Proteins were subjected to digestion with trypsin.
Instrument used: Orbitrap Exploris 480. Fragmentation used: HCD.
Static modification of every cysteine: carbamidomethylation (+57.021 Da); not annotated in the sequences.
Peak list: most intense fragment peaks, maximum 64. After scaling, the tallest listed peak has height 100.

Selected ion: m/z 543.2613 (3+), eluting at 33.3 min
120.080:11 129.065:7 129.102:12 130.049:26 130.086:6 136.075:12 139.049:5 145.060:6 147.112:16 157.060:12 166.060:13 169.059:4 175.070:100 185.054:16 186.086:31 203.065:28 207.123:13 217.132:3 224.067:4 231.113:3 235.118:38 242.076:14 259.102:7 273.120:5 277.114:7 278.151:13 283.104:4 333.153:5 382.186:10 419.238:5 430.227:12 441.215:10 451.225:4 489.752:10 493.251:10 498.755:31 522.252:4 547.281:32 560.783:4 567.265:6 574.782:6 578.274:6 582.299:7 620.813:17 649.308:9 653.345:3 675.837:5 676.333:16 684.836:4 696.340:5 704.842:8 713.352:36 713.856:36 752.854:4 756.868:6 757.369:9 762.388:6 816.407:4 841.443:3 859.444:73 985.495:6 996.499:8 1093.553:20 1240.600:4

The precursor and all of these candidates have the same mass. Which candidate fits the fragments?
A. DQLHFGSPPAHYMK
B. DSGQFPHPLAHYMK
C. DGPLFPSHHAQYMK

DSGQFPHPLAHYMK, labeled B. Series b and y, matched ions: 6 for A, 17 for B and 4 for C.

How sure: 99%
Matched peaks: 147.11 (y1+ +K) | 278.15 (y2+ +M) | 441.22 (y3+ +Y) | 578.27 (y4+ +H) | 649.31 (y5+ +A) | 762.39 (y6+ +L) | 859.44 (y7+ +P) | 430.23 (y7++) | 996.50 (y8+ +H) | 498.76 (y8++) | 1093.55 (y9+ +P) | 547.28 (y9++) | 620.81 (y10++ +F) | 684.84 (y11++ +Q) | 713.35 (y12++ +G) | 756.87 (y13++ +S) | 203.07 (b2+ +DS) | 129.10 (y1-H2O+) | 130.09 (y1-NH3+) | 676.33 (y11-NH3++) | 704.84 (y12-NH3++) | 185.05 (b2-H2O+) | 242.08 (b3-H2O+) | 175.07 (a2+) | 145.06 (int(SG)) | 186.09 (int(GQ)) | 207.12 (int(PH-CO)) | 235.12 (int(PH)) | 273.12 (int(SGQ)) | 333.15 (int(GQF)) | 382.19 (int(FPH)) | 419.24 (int(HPLA)) | 582.30 (int(PLAHY)) | 653.35 (int(PHPLAH)) | 120.08 (immonium F) | 136.08 (immonium Y) | 713.86 (y12++ isotope) | 757.37 (y13++ isotope)